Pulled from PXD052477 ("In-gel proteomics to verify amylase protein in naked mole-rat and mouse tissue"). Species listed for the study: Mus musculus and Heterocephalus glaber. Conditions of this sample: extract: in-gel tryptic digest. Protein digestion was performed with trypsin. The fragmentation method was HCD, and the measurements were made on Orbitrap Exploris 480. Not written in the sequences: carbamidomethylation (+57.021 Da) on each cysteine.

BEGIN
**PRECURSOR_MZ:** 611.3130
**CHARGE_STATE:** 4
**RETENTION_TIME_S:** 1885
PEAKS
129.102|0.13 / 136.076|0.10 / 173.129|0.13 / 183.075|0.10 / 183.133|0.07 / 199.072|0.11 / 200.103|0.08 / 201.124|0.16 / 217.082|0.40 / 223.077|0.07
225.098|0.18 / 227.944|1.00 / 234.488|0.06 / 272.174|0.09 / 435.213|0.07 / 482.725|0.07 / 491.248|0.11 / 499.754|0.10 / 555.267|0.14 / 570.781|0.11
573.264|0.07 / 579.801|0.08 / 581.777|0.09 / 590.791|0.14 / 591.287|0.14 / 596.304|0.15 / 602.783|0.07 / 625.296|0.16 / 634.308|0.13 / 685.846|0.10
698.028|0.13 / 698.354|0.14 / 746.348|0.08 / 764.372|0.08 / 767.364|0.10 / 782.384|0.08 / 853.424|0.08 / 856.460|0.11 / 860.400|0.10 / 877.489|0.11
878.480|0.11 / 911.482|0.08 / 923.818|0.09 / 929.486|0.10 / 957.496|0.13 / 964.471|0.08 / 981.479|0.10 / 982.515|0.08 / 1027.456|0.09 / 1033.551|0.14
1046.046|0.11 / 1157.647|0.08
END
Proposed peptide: SHENKSVAQQASLTEQRLTVES [90%]
Mods: none; Molecular formula: C100H168N32O39; Monoisotopic mass: 2441.2146 Da; Error: +3.4 ppm; Intensity explained: 34%
Fragment annotation:
217.08,y2-H2O
225.10,b2
625.30,b12-H2O++
591.29,b11++ M+1
590.79,b11++
555.27,b10++
634.31,b12++
1046.05,b19-H2O++
491.25,b9++
981.48,b9
581.78,b11-H2O++
579.80,y10-NH3++
853.42,b8
964.47,b9-NH3
764.37,b7-H2O
782.38,b7
482.73,b9-NH3++
435.21,y4